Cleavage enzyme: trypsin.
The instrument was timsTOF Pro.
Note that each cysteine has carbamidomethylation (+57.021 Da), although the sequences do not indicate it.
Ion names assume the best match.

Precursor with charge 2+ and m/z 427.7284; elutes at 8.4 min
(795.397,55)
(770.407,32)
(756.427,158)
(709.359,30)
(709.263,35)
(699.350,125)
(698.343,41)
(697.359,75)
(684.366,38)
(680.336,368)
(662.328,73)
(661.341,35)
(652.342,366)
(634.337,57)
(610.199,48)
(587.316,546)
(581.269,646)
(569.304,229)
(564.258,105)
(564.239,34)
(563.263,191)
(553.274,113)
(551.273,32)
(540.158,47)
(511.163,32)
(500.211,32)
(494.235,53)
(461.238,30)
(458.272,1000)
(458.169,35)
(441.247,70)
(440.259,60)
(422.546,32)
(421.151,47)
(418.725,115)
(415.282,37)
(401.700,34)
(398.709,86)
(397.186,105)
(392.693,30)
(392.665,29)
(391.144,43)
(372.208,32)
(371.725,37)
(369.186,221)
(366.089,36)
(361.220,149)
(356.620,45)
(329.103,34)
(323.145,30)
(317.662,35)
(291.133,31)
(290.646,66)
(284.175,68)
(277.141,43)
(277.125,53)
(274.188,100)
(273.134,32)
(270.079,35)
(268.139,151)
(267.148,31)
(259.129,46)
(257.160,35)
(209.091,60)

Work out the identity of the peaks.
274.188,y2 +VR
361.220,y3 +S
458.272,y4 +P
587.316,y5 +E
372.208,y6++ +R
268.139,b2 +(pyro)-QR
397.186,b3 +E
494.235,b4 +P
581.269,b5 +S
291.133,b5++
680.336,b6 +V
257.160,y2-NH3
440.259,y4-H2O
441.247,y4-NH3
569.304,y5-H2O
563.263,b5-H2O
564.239,b5-NH3
662.328,b6-H2O
369.186,a3
553.274,a5
652.342,a6
418.725,parent-H2O++

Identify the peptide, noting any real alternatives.
(pyro)-QREPSVR, probability 0.99

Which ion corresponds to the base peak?
Assignment for m/z 458.272: y4, i.e. the last 4 residues (PSVR), charge 1+.

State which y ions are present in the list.
y2, y3, y4, y5 and y6.

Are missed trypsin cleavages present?
Cleavage was missed after R2, for a total of 1.

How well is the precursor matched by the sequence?
The calculated m/z is 427.7276, so the error is +1.9 ppm.